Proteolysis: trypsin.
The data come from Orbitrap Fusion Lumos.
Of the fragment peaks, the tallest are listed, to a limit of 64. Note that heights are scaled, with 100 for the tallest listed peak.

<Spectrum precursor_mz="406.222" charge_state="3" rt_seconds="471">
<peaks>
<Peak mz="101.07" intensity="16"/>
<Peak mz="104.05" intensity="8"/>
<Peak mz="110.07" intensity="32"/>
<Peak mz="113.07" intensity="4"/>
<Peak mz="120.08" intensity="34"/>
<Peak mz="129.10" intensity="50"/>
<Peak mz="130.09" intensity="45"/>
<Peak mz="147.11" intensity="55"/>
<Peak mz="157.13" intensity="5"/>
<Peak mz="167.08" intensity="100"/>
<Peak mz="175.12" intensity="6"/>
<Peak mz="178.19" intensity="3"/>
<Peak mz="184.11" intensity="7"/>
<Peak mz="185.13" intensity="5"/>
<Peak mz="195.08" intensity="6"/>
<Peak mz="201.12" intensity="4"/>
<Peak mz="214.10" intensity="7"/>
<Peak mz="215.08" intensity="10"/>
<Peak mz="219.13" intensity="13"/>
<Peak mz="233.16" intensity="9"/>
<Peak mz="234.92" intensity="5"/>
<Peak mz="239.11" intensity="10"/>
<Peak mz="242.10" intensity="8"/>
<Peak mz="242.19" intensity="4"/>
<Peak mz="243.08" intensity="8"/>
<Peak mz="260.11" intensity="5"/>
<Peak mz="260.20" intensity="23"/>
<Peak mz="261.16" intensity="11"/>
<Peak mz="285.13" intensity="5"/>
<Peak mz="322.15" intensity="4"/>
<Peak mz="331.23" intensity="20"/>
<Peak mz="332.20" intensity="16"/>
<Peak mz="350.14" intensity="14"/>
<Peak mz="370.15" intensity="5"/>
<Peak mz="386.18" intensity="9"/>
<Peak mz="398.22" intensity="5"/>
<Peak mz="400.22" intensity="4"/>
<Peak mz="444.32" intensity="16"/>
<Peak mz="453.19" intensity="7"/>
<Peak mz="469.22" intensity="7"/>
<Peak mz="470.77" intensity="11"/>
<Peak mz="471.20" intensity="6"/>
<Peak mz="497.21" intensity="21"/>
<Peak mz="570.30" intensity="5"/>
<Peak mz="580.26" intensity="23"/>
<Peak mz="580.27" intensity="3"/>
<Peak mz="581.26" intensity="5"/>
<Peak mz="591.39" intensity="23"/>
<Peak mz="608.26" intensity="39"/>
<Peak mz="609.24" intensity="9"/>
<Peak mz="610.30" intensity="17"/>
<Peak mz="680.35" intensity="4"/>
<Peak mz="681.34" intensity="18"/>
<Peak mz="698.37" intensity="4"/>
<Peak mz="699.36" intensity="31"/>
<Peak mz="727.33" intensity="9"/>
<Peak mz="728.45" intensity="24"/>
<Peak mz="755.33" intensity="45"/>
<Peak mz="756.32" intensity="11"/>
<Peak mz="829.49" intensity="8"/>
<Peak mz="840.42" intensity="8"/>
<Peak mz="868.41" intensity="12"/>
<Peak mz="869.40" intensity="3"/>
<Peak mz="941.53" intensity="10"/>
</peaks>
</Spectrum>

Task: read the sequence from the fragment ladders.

A neutral mass of 1215.644 Da follows from the precursor at m/z 406.222 with charge 3+.

With water plus a proton (19.018) as the starting point, the y ladder from the C-terminus reads:
y1 147.11: +128.09 = K
y2 260.20: +113.09 = L/I
y3 331.23: +71.03 = A
y4 444.32: +113.09 = L/I
y5 591.39: +147.07 = F
y6 728.45: +137.06 = H
y7 829.49: +101.04 = T
What remains between the final y ion and the whole peptide (MH+)? 387.16 = a stretch of undetermined residues

Result: {387.16}THFLALK, incomplete where a mass is shown. L is written for L/I.

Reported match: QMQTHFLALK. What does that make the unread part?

387.16 Da is QMQ, whose residues add up to 387.158.
The whole peptide comes to 1215.643 Da, against 1215.644 measured.

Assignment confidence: 99%
Labelled peaks:
147.11	y1
129.10	y1-H2O
130.09	y1-NH3
755.33	b6-H2O
608.26	b5-H2O
120.08	imm F
110.07	imm H
728.45	y6
260.20	y2
591.39	y5
331.23	y3
332.20	int FLA
444.32	y4
101.07	a1
868.41	b7-H2O
756.32	b6-NH3
261.16	int FL
239.11	int TH
233.16	int FL-CO
609.24	b5-NH3
386.18	int THF
242.10	b2-H2O
104.05	imm M
829.49	y7
243.08	b2-NH3
471.20	b4-H2O
370.15	b3-H2O
185.13	int LA
285.13	int HF
260.11	b2
157.13	int LA-CO
398.22	int HFL
242.19	y2-H2O
400.22	parent-H2O 3+
869.40	b7-NH3